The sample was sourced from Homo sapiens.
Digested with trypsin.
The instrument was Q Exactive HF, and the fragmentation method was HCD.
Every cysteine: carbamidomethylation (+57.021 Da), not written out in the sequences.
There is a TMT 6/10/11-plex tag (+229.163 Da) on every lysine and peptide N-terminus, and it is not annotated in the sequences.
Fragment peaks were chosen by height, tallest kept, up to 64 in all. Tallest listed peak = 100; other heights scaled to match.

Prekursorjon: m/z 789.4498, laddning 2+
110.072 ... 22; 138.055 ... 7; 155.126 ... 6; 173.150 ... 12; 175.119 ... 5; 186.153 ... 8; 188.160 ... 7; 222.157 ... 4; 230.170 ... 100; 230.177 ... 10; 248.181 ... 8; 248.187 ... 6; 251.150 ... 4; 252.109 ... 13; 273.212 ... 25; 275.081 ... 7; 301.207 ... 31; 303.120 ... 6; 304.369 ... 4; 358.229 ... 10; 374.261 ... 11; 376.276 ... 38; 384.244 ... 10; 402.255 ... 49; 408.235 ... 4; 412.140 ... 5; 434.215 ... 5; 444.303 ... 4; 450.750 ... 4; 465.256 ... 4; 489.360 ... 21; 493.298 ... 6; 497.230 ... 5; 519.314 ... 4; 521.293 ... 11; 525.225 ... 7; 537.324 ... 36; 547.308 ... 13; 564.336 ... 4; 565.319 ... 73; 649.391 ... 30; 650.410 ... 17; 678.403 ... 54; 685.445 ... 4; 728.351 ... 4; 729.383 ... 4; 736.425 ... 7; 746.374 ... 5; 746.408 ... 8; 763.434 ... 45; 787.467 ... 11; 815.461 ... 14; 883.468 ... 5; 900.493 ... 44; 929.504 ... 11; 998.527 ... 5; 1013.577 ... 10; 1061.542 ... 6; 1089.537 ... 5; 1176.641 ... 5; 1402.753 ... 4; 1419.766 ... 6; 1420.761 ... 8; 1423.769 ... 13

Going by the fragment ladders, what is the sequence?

The precursor has m/z 789.4498 and charge 2+, which gives a neutral mass of 1576.885 Da.

y fragments, read from the C-terminus, starting with one water and one proton (19.018):
y1 376.276: +357.258 = K(+229.16)
y2 489.360: +113.084 = L/I
y3 649.391: +160.031 = C(+57.02)
y4 763.434: +114.043 = N
y5 900.493: +137.059 = H
y6 1013.577: +113.084 = L/I
y7 1176.641: +163.064 = Y
From the final y ion to the full peptide (MH+): 401.25 = a gap, perhaps A + T, after taking off the terminal +229.16

b series, read from the N-terminus, starting from a proton (1.007):
b1 301.207: +300.200 = A with the terminal +229.16
b2 402.255: +101.048 = T
b3 565.319: +163.064 = Y
b4 678.403: +113.084 = L/I
b5 815.461: +137.058 = H
b6 929.504: +114.043 = N
b7 1089.537: +160.033 = C(+57.02)
From the last b ion to the whole peptide (MH+, less water): 470.34 = a gap, perhaps K(+229.16) + L/I

Match = ATYIHNCLK, mass (calc.) = 1576.880 Da. The steps do not tell L from I, so the letters chosen there are not shown by the ladders.

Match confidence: almost certain, 99%
Ions assigned: imm H = 110.072, intact tag = 230.170, int(IH) = 251.150, int(HN) = 252.109, a1 = 273.212, int(NC) = 275.081, b1 = 301.207, a2 = 374.261, y1 = 376.276, b2-H2O = 384.244, b2 = 402.255, b5^2 = 408.235, int(HNC) = 412.140, y5^2 = 450.750, b6^2 = 465.256, y2 = 489.360, int(IHNC) = 525.225, a3 = 537.324, b3-H2O = 547.308, b3 = 565.319, y3 = 649.391, a4 = 650.410, b4 = 678.403, y4-NH3 = 746.408, y4 = 763.434, a5 = 787.467, b5 = 815.461, y5-NH3 = 883.468, y5 = 900.493, b6 = 929.504, y6 = 1013.577, a7 = 1061.542, b7 = 1089.537, y7 = 1176.641